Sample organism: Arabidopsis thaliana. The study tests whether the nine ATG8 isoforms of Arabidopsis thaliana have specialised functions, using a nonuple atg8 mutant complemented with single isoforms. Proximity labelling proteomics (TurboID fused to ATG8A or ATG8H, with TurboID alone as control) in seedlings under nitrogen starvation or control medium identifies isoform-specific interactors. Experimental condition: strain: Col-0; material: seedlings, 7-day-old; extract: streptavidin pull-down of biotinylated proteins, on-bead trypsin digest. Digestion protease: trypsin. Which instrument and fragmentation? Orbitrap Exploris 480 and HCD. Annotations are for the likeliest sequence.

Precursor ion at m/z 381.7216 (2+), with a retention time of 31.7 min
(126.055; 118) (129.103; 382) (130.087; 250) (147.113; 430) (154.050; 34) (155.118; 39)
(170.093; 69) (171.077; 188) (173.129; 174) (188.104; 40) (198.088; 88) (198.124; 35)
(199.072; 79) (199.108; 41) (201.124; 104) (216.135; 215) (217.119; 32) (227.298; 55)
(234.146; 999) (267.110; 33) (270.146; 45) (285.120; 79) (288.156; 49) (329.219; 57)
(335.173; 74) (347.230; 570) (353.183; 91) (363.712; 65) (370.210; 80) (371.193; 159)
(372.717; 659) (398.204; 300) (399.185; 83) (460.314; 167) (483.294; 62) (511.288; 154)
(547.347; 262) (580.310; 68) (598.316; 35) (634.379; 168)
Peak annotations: [(147.113, "y(1)"), (234.146, "y(2)"), (347.230, "y(3)"), (460.314, "y(4)"), (547.347, "y(5)"), (634.379, "y(6)"), (129.103, "y(1)-H2O"), (130.087, "y(1)-NH3"), (216.135, "y(2)-H2O"), (217.119, "y(2)-NH3"), (329.219, "y(3)-H2O"), (198.088, "b(2)-H2O"), (199.072, "b(2)-NH3"), (285.120, "b(3)-H2O"), (398.204, "b(4)-H2O"), (399.185, "b(4)-NH3"), (511.288, "b(5)-H2O"), (598.316, "b(6)-H2O"), (188.104, "a(2)"), (372.717, "parent-H2O^2"), (173.129, "SL-CO internal"), (201.124, "SL internal"), (270.146, "SSL-H2O internal"), (288.156, "SSL internal")]
Hits:
* QSSLLSK (confidence 99%)
Mods: none | Mass error: +0.4 ppm | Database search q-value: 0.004 | Order taken from the database: none